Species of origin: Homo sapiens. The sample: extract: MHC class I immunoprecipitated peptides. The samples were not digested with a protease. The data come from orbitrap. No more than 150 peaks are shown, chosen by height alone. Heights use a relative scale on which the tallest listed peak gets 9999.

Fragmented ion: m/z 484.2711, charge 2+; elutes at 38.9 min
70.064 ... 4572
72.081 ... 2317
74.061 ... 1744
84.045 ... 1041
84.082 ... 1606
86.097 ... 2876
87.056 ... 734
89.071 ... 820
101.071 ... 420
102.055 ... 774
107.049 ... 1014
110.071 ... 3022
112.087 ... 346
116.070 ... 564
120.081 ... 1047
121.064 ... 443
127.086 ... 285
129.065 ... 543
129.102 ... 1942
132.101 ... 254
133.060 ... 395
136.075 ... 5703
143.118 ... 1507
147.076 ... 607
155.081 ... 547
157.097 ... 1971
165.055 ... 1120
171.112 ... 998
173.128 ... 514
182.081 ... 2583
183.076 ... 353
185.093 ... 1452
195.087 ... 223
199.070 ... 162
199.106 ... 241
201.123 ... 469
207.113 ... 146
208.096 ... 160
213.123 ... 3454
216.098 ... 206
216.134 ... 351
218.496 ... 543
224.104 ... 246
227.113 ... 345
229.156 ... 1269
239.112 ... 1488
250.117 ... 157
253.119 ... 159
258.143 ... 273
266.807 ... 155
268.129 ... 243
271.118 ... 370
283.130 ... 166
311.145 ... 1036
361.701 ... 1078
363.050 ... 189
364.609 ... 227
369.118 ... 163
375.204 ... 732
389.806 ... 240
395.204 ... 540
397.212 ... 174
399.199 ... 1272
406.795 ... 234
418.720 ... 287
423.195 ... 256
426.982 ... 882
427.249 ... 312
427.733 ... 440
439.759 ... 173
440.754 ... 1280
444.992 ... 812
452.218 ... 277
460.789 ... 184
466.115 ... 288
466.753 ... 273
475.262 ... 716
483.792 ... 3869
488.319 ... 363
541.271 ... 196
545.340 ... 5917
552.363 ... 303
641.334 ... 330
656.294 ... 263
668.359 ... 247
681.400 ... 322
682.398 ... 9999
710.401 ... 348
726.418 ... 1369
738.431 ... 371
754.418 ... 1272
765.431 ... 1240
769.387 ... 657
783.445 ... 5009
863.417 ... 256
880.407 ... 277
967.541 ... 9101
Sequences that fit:
1. SPTHGLRSL (0.99)
Elemental formula: C41H70N14O13; Calculated monoisotopic mass: 966.5247 Da; Mass error: +3.1 ppm; Matched intensity: 40%; From protein: Protein fuzzy homolog (FUZ, Q9BT04); Observed mass: 966.528 Da
Fragment assignments: 132.101 y1, 488.319 y4, 545.340 y5, 682.398 y6, 783.445 y7, 440.754 y8++, 185.093 b2, 423.195 b4, 375.204 b7++, 418.720 b8++, 201.123 y2-H2O, 765.431 y7-H2O, 268.129 b3-H2O, 157.097 a2, 258.143 a3, 395.204 a4, 475.262 parent-H2O++, 70.064 imm(P), 74.061 imm(T), 86.097 imm(L/I), 110.071 imm(H), 112.087 imm(R-NH3)